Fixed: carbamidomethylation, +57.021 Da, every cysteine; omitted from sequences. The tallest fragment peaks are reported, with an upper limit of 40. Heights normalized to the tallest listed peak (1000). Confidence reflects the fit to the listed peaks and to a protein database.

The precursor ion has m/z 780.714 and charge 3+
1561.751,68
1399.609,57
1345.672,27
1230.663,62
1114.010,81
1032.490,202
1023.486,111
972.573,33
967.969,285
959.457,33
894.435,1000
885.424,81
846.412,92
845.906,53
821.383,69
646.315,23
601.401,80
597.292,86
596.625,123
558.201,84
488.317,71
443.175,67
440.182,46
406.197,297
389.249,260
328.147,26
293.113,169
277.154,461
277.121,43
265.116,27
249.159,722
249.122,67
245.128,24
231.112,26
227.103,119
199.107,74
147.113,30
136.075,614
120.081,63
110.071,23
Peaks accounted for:
  1230.663 y10
  845.906 y14 2+
  894.435 y15 2+ +P
  967.969 y16 2+ +F
  1032.490 y17 2+ +E
  1114.010 y18 2+ +Y
  277.154 b2 +IY
  406.197 b3 +E
  885.424 y15-H2O 2+
  959.457 y16-NH3 2+
  1023.486 y17-H2O 2+
  249.159 a2
  328.147 int PET
  120.081 immonium F
  136.075 immonium Y
  846.412 y14 2+ isotope
Assignment: IYEFPETDDEEEN(+0.98)KLVKKI
Probability: 0.60
Lower-ranked matches: n/a
Observed mass: 2339.120 Da

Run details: The sample originates from Homo sapiens. Sample details: extract: diGly (K-epsilon-GG) ubiquitin remnant enrichment; method: triplex SILAC (light/medium/heavy), basic reversed-phase fractionation, Q Exactive; silac mix: light lenalidomide 1 uM, medium lenalidomide 0.1 uM, heavy DMSO; fraction: 5. Spectra were acquired by HCD fragmentation.